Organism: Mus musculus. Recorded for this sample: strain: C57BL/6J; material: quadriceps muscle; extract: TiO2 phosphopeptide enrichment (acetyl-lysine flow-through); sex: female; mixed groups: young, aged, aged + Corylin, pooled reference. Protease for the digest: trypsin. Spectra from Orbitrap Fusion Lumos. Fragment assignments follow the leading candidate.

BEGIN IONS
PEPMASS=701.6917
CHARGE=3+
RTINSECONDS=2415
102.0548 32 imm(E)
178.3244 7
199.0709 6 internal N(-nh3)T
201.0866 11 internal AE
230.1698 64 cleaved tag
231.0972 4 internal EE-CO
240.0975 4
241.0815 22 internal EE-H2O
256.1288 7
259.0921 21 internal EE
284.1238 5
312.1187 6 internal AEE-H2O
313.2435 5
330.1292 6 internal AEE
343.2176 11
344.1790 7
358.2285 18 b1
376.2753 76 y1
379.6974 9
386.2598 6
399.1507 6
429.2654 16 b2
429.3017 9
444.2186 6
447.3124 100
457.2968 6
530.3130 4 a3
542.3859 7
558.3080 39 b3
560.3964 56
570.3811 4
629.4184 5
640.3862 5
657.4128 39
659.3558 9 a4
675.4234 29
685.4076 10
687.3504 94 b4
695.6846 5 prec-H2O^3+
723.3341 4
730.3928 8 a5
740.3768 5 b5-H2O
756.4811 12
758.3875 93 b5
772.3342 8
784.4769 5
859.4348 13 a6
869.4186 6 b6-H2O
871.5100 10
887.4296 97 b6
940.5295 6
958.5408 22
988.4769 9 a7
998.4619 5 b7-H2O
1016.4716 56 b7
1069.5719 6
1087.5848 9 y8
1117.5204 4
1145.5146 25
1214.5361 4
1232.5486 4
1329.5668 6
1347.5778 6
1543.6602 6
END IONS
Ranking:
1. (tmt)-QAEEAEEQAN(-nh3)TNLSK(tmt) 0.25
2. (tmt)-QAEEAEEQANTN(-nh3)LSK(tmt) 0.25
3. (tmt)-QAEEAEEQ(-nh3)ANTNLSK(tmt) 0.25
4. other 0.25